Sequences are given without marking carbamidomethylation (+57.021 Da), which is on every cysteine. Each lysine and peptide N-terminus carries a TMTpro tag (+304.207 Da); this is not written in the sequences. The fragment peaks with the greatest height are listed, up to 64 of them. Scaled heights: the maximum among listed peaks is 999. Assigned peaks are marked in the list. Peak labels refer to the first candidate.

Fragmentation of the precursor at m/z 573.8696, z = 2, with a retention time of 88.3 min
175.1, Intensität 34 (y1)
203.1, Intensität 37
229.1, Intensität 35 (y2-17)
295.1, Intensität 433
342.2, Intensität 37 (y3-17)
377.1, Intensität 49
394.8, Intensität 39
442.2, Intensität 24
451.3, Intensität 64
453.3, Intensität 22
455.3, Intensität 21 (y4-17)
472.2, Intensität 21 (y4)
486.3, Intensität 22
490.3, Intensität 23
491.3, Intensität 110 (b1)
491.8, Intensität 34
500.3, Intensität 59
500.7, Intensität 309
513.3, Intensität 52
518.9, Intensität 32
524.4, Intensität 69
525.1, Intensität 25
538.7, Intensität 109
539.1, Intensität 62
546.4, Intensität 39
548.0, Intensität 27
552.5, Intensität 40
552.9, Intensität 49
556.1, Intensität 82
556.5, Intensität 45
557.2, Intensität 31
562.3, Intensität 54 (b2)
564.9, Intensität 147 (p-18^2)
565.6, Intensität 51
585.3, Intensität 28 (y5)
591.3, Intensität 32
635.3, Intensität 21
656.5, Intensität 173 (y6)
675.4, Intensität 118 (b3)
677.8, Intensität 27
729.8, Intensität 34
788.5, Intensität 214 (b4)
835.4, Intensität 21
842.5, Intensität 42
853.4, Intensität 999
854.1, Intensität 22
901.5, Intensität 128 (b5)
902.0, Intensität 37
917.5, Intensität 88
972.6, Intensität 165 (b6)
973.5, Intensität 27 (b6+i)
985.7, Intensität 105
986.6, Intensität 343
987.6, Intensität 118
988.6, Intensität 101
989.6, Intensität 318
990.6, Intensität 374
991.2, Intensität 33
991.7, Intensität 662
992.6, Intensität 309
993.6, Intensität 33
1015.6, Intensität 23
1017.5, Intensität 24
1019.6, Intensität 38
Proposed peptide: WAILIAR
Confidence: 90%
Molecular formula: C49[13C]7H92N12[15N]2O11 | Bonds covered: 6 of 6 | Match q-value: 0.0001 | Observed mass: 1145.725 Da

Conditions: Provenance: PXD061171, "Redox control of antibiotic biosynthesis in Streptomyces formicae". Species sampled: Streptomyces formicae. Conditions of this sample: material: whole-cell biomass; medium: SFM agar; time: 5 days growth. The protein sample was treated with trypsin for digestion. The spectra come from Orbitrap Eclipse, and fragmentation was by CID. Expect fragment mass errors of up to 0.5 m/z.